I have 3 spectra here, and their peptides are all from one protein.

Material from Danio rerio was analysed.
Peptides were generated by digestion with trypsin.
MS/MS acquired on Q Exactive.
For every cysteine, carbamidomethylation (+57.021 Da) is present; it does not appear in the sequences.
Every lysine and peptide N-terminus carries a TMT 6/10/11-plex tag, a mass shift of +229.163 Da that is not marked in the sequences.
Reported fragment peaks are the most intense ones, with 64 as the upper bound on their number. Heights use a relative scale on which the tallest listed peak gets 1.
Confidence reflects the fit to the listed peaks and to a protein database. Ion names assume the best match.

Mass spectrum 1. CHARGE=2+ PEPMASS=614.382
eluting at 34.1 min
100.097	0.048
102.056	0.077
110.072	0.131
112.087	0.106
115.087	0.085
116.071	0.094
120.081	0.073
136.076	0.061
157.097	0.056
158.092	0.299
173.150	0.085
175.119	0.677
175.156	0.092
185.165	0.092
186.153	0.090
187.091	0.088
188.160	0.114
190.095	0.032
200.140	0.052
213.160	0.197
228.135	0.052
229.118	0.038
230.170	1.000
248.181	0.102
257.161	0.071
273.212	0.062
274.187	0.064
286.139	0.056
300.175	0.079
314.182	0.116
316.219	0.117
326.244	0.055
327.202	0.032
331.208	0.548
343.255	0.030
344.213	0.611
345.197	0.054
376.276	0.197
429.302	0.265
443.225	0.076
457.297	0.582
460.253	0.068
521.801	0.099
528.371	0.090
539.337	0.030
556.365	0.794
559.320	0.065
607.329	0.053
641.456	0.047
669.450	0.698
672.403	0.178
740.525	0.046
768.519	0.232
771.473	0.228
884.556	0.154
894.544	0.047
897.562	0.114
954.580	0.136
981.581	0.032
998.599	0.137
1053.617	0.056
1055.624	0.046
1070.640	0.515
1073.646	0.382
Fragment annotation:
175.119: y1 +R
274.187: y2 +V
331.208: y3 +G
460.253: y4 +E
559.320: y5 +V
672.403: y6 +L
771.473: y7 +V
884.556: y8 +I
344.213: b1 +N
457.297: b2 +I
556.365: b3 +V
669.450: b4 +L
768.519: b5 +V
897.562: b6 +E
954.580: b7 +G
158.092: y1-17
257.161: y2-17
314.182: y3-17
443.225: y4-17
539.337: b3-17
316.219: a1
429.302: a2
528.371: a3
641.456: a4
740.525: a5
157.097: GV internal
185.165: IV-28 internal
213.160: IV internal
229.118: VE internal
286.139: VEG internal
326.244: IVL internal
102.056: Imm-E
112.087: Imm-R-17
230.170: tag ion
Rank 1: NIVLVEGVR, 0.99

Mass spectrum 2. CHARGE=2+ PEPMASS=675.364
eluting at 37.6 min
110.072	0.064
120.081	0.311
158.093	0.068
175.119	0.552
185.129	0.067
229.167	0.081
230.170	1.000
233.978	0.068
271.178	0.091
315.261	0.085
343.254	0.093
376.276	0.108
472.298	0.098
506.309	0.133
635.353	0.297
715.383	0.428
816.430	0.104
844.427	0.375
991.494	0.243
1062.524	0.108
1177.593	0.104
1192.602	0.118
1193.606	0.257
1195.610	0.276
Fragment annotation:
175.119: y1 +R
506.309: y4 +FAL
635.353: y5 +E
343.254: b1 +L
472.298: b2 +E
715.383: b4 +QD
844.427: b5 +E
991.494: b6 +F
1062.524: b7 +A
158.093: y1-17
271.178: y2-17
315.261: a1
816.430: a5
185.129: AL internal
120.081: Imm-F
230.170: tag ion
Rank 1: LEQDEFALR, 0.99

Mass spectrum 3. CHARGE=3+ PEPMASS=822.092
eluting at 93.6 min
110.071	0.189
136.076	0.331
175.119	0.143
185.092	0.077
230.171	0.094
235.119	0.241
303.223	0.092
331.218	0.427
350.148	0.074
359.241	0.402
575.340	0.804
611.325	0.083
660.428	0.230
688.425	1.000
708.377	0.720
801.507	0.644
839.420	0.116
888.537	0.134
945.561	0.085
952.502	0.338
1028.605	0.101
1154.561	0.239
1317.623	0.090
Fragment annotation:
175.119: y1 +R
359.241: y3 +LA
611.325: y5 +HD
708.377: y6 +P
839.420: y7 +M
952.502: y8 +L
1154.561: y10 +SD
1317.623: y11 +Y
331.218: b1 +T
575.340: b3 +PF
688.425: b4 +L
801.507: b5 +L
888.537: b6 +S
945.561: b7 +G
1028.605: b8-18
303.223: a1
660.428: a4
235.119: PH internal
350.148: PHD internal
110.071: Imm-H
136.076: Imm-Y
230.171: tag ion
Rank 1: TPFLLSGTTYSDLMPHDLAR, 0.99

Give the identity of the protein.
Trifunctional enzyme subunit beta, mitochondrial (hadhb, Q7ZTH6).

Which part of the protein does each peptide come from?
NIVLVEGVR (50-58), TPFLLSGTTYSDLMPHDLAR (59-78), LEQDEFALR (236-244).

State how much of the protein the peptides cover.
Residue count: 38 covered of 471 total (8%).